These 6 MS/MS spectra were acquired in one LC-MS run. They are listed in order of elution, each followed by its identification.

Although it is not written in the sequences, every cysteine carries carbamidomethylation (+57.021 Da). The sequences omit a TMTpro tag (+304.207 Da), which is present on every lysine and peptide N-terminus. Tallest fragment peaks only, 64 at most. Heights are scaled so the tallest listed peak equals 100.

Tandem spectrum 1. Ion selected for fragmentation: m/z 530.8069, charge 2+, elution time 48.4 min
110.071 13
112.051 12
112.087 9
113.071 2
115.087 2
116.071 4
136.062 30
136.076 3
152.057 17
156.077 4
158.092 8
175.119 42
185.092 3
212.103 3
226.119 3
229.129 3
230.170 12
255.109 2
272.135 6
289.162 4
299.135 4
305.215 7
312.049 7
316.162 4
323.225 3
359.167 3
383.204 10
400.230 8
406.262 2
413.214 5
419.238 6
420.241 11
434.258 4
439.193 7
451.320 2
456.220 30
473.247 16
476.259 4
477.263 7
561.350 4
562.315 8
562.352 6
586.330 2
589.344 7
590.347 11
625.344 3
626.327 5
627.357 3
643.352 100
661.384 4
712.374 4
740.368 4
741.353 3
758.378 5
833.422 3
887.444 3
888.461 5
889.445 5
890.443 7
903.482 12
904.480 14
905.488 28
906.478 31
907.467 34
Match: EQVPGAR
Chance of being right: 85%
Ions assigned:
110.071 13 ?
112.051 12 ?
112.087 9 R-NH3 immonium
113.071 2 ?
115.087 2 ?
116.071 4 ?
136.062 30 ?
136.076 3 ?
152.057 17 ?
156.077 4 ?
158.092 8 y1-NH3
175.119 42 y1
185.092 3 ?
212.103 3 ?
226.119 3 ?
229.129 3 y2-NH3
230.170 12 ?
255.109 2 ?
272.135 6 ?
289.162 4 ?
299.135 4 ?
305.215 7 cleaved tag
312.049 7 ?
316.162 4 ?
323.225 3 ?
359.167 3 ?
383.204 10 y4-NH3
400.230 8 y4
406.262 2 a1
413.214 5 ?
419.238 6 ?
420.241 11 ?
434.258 4 b1
439.193 7 ?
451.320 2 ?
456.220 30 ?
473.247 16 ?
476.259 4 ?
477.263 7 ?
561.350 4 ?
562.315 8 b2
562.352 6 ?
586.330 2 ?
589.344 7 ?
590.347 11 ?
625.344 3 ?
626.327 5 ?
627.357 3 y6
643.352 100 ?
661.384 4 b3
712.374 4 ?
740.368 4 ?
741.353 3 ?
758.378 5 ?
833.422 3 ?
887.444 3 ?
888.461 5 ?
889.445 5 ?
890.443 7 ?
903.482 12 ?
904.480 14 ?
905.488 28 ?
906.478 31 ?
907.467 34 ?

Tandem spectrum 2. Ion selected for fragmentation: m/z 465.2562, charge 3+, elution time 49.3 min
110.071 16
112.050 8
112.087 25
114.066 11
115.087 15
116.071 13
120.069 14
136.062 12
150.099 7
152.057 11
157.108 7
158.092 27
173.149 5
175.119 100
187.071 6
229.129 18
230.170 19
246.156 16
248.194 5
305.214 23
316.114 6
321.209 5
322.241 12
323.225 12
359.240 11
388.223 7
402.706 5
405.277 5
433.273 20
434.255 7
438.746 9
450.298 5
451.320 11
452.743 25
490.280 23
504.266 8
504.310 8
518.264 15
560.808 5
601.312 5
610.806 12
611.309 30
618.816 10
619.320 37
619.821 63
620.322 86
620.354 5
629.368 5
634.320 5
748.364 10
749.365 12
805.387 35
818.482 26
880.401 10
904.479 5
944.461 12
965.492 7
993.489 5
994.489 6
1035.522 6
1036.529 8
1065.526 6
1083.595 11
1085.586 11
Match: QRGEEMIAR
Chance of being right: 99%
Ions assigned:
110.071 16 ?
112.050 8 ?
112.087 25 R-NH3 immonium
114.066 11 ?
115.087 15 ?
116.071 13 ?
120.069 14 ?
136.062 12 ?
150.099 7 ?
152.057 11 ?
157.108 7 y1-H2O
158.092 27 y1-NH3
173.149 5 ?
175.119 100 y1
187.071 6 ?
229.129 18 y2-NH3
230.170 19 ?
246.156 16 y2
248.194 5 ?
305.214 23 cleaved tag
316.114 6 internal-GEE
321.209 5 ?
322.241 12 ?
323.225 12 ?
359.240 11 y3
388.223 7 b4++
402.706 5 ?
405.277 5 a1
433.273 20 b1
434.255 7 ?
438.746 9 ?
450.298 5 ?
451.320 11 ?
452.743 25 b5++
490.280 23 y4
504.266 8 ?
504.310 8 ?
518.264 15 b6++
560.808 5 ?
601.312 5 y5-H2O
610.806 12 ?
611.309 30 ?
618.816 10 ?
619.320 37 y5
619.821 63 ?
620.322 86 ?
620.354 5 ?
629.368 5 b3-NH3
634.320 5 ?
748.364 10 y6
749.365 12 ?
805.387 35 y7
818.482 26 ?
880.401 10 ?
904.479 5 b5
944.461 12 y8-NH3
965.492 7 ?
993.489 5 ?
994.489 6 ?
1035.522 6 b6
1036.529 8 ?
1065.526 6 ?
1083.595 11 ?
1085.586 11 ?

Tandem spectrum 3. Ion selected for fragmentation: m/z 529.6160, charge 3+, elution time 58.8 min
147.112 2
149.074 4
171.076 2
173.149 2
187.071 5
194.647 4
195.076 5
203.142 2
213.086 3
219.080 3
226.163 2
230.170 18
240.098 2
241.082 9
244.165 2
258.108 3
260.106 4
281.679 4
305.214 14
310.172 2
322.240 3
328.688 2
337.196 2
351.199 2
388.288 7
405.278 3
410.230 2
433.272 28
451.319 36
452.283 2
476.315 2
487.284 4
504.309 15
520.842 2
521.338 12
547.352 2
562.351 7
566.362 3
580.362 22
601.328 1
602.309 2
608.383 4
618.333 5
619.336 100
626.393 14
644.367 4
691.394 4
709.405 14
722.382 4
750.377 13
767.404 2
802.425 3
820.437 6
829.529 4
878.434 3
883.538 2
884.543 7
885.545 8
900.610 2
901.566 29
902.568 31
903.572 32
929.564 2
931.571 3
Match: QADMQEEK
Chance of being right: 99%
Ions assigned:
147.112 2 ?
149.074 4 ?
171.076 2 ?
173.149 2 ?
187.071 5 internal-AD
194.647 4 ?
195.076 5 ?
203.142 2 ?
213.086 3 ?
219.080 3 ?
226.163 2 y1++
230.170 18 ?
240.098 2 internal-QE-H2O
241.082 9 ?
244.165 2 ?
258.108 3 internal-QE
260.106 4 internal-MQ
281.679 4 y2-H2O++
305.214 14 cleaved tag
310.172 2 ?
322.240 3 ?
328.688 2 ?
337.196 2 ?
351.199 2 ?
388.288 7 ?
405.278 3 a1
410.230 2 y4-H2O++
433.272 28 b1
451.319 36 y1
452.283 2 ?
476.315 2 a2
487.284 4 b2-NH3
504.309 15 b2
520.842 2 ?
521.338 12 ?
547.352 2 ?
562.351 7 y2-H2O
566.362 3 ?
580.362 22 y2
601.328 1 b3-H2O
602.309 2 b3-NH3
608.383 4 ?
618.333 5 ?
619.336 100 b3
626.393 14 ?
644.367 4 ?
691.394 4 y3-H2O
709.405 14 y3
722.382 4 a4
750.377 13 b4
767.404 2 ?
802.425 3 ?
820.437 6 y4-NH3
829.529 4 ?
878.434 3 b5
883.538 2 ?
884.543 7 ?
885.545 8 ?
900.610 2 ?
901.566 29 ?
902.568 31 ?
903.572 32 ?
929.564 2 ?
931.571 3 ?

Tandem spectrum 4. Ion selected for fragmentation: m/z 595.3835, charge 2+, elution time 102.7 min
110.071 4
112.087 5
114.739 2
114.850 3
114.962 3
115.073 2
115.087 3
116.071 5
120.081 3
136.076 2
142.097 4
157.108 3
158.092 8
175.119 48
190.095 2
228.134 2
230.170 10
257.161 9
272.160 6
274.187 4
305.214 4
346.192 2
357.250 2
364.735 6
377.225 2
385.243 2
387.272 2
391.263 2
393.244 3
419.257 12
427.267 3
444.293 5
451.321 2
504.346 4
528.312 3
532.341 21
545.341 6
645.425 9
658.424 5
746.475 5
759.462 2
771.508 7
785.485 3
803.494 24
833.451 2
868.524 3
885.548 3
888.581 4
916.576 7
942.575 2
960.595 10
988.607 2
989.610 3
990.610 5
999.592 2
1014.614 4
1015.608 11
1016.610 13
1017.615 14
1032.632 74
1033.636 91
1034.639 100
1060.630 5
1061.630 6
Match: NLLTGLVR
Chance of being right: 99%
Ions assigned:
110.071 4 ?
112.087 5 R-NH3 immonium
114.739 2 ?
114.850 3 ?
114.962 3 ?
115.073 2 ?
115.087 3 ?
116.071 5 ?
120.081 3 ?
136.076 2 ?
142.097 4 ?
157.108 3 y1-H2O
158.092 8 y1-NH3
175.119 48 y1
190.095 2 ?
228.134 2 ?
230.170 10 ?
257.161 9 y2-NH3
272.160 6 internal-LTG
274.187 4 y2
305.214 4 cleaved tag
346.192 2 ?
357.250 2 ?
364.735 6 ?
377.225 2 ?
385.243 2 internal-LLTG
387.272 2 y3
391.263 2 a1
393.244 3 ?
419.257 12 b1
427.267 3 y4-NH3
444.293 5 y4
451.321 2 ?
504.346 4 a2
528.312 3 y5-NH3
532.341 21 b2
545.341 6 y5
645.425 9 b3
658.424 5 y6
746.475 5 b4
759.462 2 ?
771.508 7 y7
785.485 3 b5-H2O
803.494 24 b5
833.451 2 ?
868.524 3 ?
885.548 3 ?
888.581 4 a6
916.576 7 b6
942.575 2 ?
960.595 10 ?
988.607 2 ?
989.610 3 ?
990.610 5 ?
999.592 2 ?
1014.614 4 ?
1015.608 11 ?
1016.610 13 ?
1017.615 14 ?
1032.632 74 ?
1033.636 91 ?
1034.639 100 ?
1060.630 5 ?
1061.630 6 ?

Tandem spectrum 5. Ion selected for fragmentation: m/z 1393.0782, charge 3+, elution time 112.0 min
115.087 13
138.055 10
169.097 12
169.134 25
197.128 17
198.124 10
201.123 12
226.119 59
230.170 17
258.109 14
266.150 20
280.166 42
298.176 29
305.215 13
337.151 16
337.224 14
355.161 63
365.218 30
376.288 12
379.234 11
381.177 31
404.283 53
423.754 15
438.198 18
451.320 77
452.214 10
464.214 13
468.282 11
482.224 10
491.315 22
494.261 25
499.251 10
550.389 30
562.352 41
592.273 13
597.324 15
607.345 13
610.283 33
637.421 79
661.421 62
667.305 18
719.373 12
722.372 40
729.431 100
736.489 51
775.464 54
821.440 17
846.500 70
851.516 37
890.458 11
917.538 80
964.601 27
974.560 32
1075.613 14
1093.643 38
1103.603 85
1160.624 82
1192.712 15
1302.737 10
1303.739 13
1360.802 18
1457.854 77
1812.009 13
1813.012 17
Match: VSAVNAAGEGPPGETQPVTVAEPQEPPAVELDVSVK
Chance of being right: 99%
Ions assigned:
115.087 13 ?
138.055 10 ?
169.097 12 internal-PA
169.134 25 internal-PV-CO
197.128 17 internal-PV
198.124 10 internal-QP-CO
201.123 12 internal-VT
226.119 59 internal-QP
230.170 17 ?
258.109 14 internal-QE
266.150 20 internal-PPA
280.166 42 internal-PVT-H2O
298.176 29 internal-PVT
305.215 13 cleaved tag
337.151 16 internal-EPQ-H2O
337.224 14 ?
355.161 63 internal-EPQ
365.218 30 internal-PPAV
376.288 12 a1
379.234 11 ?
381.177 31 internal-EGPP
404.283 53 b1
423.754 15 ?
438.198 18 ?
451.320 77 y1
452.214 10 internal-PQEP
464.214 13 ?
468.282 11 internal-PVTVA
482.224 10 internal-PPGET
491.315 22 b2
494.261 25 internal-PPAVE
499.251 10 ?
550.389 30 y2
562.352 41 b3
592.273 13 ?
597.324 15 internal-PVTVAE
607.345 13 internal-PPAVEL
610.283 33 internal-PPGETQ
637.421 79 y3
661.421 62 b4
667.305 18 ?
719.373 12 ?
722.372 40 ?
729.431 100 y11++
736.489 51 y4
775.464 54 b5
821.440 17 ?
846.500 70 b6
851.516 37 y5
890.458 11 ?
917.538 80 b7
964.601 27 y6
974.560 32 b8
1075.613 14 a9
1093.643 38 y7
1103.603 85 b9
1160.624 82 b10
1192.712 15 y8
1302.737 10 ?
1303.739 13 ?
1360.802 18 y10
1457.854 77 y11
1812.009 13 y14
1813.012 17 y14 isotope

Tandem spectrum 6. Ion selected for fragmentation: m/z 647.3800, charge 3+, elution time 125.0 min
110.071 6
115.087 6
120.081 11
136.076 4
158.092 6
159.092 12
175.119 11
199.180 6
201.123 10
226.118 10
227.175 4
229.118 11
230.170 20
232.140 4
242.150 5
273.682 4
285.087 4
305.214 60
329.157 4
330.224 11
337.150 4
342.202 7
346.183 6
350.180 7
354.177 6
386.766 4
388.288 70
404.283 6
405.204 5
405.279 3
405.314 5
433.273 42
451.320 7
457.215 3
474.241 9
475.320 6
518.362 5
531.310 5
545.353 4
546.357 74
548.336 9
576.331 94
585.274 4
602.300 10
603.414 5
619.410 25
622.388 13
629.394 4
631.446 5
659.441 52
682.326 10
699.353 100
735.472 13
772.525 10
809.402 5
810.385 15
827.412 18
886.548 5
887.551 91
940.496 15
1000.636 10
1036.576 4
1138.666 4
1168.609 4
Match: QLLLDILQPQQNGR
Chance of being right: 99%
Ions assigned:
110.071 6 ?
115.087 6 ?
120.081 11 ?
136.076 4 ?
158.092 6 y1-NH3
159.092 12 ?
175.119 11 y1
199.180 6 internal-LL-CO
201.123 10 internal-LD-CO
226.118 10 internal-QP
227.175 4 internal-LL
229.118 11 internal-LD
230.170 20 ?
232.140 4 y2
242.150 5 internal-LQ
273.682 4 ?
285.087 4 ?
305.214 60 cleaved tag
329.157 4 y3-NH3
330.224 11 ?
337.150 4 ?
342.202 7 internal-LLD
346.183 6 y3
350.180 7 y6++
354.177 6 internal-QPQ
386.766 4 ?
388.288 70 ?
404.283 6 ?
405.204 5 ?
405.279 3 a1
405.314 5 ?
433.273 42 b1
451.320 7 ?
457.215 3 y4-NH3
474.241 9 y4
475.320 6 ?
518.362 5 a2
531.310 5 ?
545.353 4 ?
546.357 74 b2
548.336 9 ?
576.331 94 ?
585.274 4 y5-NH3
602.300 10 y5
603.414 5 ?
619.410 25 ?
622.388 13 ?
629.394 4 ?
631.446 5 a3
659.441 52 b3
682.326 10 y6-NH3
699.353 100 y6
735.472 13 ?
772.525 10 b4
809.402 5 ?
810.385 15 y7-NH3
827.412 18 y7
886.548 5 ?
887.551 91 b5
940.496 15 y8
1000.636 10 b6
1036.576 4 ?
1138.666 4 ?
1168.609 4 y10

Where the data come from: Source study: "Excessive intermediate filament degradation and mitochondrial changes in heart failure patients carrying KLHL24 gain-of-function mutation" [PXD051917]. organism=Homo sapiens. Proteins were cut into peptides with trypsin. Which instrument and fragmentation? Orbitrap Exploris 480 and HCD.